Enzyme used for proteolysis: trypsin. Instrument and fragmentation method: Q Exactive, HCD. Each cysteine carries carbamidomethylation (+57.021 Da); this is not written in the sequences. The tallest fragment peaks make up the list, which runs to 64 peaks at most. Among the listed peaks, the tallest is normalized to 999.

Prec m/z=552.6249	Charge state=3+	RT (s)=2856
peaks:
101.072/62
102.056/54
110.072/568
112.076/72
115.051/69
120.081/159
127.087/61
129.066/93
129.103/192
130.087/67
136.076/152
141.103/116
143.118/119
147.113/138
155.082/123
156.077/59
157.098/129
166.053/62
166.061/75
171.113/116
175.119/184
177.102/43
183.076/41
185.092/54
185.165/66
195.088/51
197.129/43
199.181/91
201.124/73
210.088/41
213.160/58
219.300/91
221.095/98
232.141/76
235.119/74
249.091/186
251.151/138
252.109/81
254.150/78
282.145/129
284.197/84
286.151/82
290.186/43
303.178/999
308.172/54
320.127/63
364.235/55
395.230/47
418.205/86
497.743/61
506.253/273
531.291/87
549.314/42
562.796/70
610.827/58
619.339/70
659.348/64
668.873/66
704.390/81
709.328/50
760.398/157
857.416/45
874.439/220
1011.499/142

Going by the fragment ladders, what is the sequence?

A neutral mass of 1654.853 Da follows from the precursor at m/z 552.6249 with charge 3+.

y series read C-terminus first; origin at water plus a proton (19.018):
y1 175.119: +156.101 = R
y2 303.178: +128.059 = Q
y3 418.205: +115.027 = D
y4 531.291: +113.086 = L/I
y5 659.348: +128.057 = Q
y6 760.398: +101.050 = T
y7 874.439: +114.041 = N
y8 1011.499: +137.060 = H
Final y -> MH+: 644.36 = a gap, not read here

We read the b series from the N-terminus, starting from a proton (1.007):
b2 249.091: +248.084 = a mass that would fit M(+15.99) + T
b3 320.127: +71.036 = A

From b 320.127, y 1011.499 and the neutral mass: 325.24 = a gap, not read here

Putting the steps together: (248.084 Da)A(325.24 Da)HNTQLDQR. This is not a full sequence. Leu and Ile weigh the same, so both are written L.

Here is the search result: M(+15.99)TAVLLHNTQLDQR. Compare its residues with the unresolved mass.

248.084: M(+15.99)T, 248.083 by calculation
325.24: VLL, 325.237 by calculation
Peptide mass: 1654.846 Da (calculated).

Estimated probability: 99%
Fragment matches: imm. Q (101.072), imm. H (110.072), internal AV-CO (143.118), internal AV (171.113), y1 (175.119), b2-CH4SO (185.092), internal VL-CO (185.165), internal VL (213.160), a2 (221.095), b2 (249.091), internal LH (251.151), internal HN (252.109), internal AVL (284.197), y2-NH3 (286.151), y2 (303.178), b3 (320.127), internal LLH (364.235), y3 (418.205), y8-NH3 2+ (497.743), y8 2+ (506.253), y4 (531.291), y9 2+ (562.796), b11-H2O 2+ (610.827), y10 2+ (619.339), y5 (659.348), y11 2+ (668.873), y12 2+ (704.390), y6 (760.398), y7-NH3 (857.416), y7 (874.439), y8 (1011.499)